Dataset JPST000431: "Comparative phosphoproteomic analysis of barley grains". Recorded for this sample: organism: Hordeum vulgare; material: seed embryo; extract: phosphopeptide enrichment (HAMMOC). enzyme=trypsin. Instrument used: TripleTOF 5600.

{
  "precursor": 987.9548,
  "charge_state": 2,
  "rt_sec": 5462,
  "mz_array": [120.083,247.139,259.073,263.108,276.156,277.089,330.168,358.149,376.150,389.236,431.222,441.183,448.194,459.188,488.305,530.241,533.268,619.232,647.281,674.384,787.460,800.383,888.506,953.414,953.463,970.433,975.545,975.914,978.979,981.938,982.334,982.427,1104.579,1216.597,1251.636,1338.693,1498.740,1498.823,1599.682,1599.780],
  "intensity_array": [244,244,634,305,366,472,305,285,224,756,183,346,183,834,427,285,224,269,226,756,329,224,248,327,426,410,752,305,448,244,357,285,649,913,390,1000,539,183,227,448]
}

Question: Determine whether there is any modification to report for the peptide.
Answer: Yes. Modification entry: oxidation on M2 and carbamidomethylation on C5.

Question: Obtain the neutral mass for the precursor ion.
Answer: Taking the proton mass 1.00728 off the m/z and then multiplying by 2 gives 1973.895 Da.

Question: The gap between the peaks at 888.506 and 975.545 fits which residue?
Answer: A residue mass of 87.032, that of serine (S), matches the observed gap of 87.039.

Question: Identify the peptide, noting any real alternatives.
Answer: EM(+15.99)VTC(+57.02)SFESTLGEVIEK
Confidence in the match: firm, 99%

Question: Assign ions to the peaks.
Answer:
120.083 immonium F
259.073 b2-H2O
276.156 y2
277.089 b2
358.149 b3-H2O
376.150 b3
389.236 y3
459.188 b4-H2O
488.305 y4
619.232 b5-H2O
674.384 y6
787.460 y7
800.383 y14²⁺
888.506 y8
975.545 y9
1104.579 y10
1251.636 y11
1338.693 y12
1599.780 y14

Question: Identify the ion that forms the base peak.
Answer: At m/z 1338.693 the ion is y12, which denotes the last 12 residues (SFESTLGEVIEK), charge 1+.

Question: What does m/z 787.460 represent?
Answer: The identity of the m/z 787.460 peak is y7: the last 7 residues (LGEVIEK), charge 1+.

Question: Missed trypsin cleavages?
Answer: No site was missed.

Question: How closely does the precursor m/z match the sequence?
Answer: Calc. m/z 987.9554, error -0.6 ppm.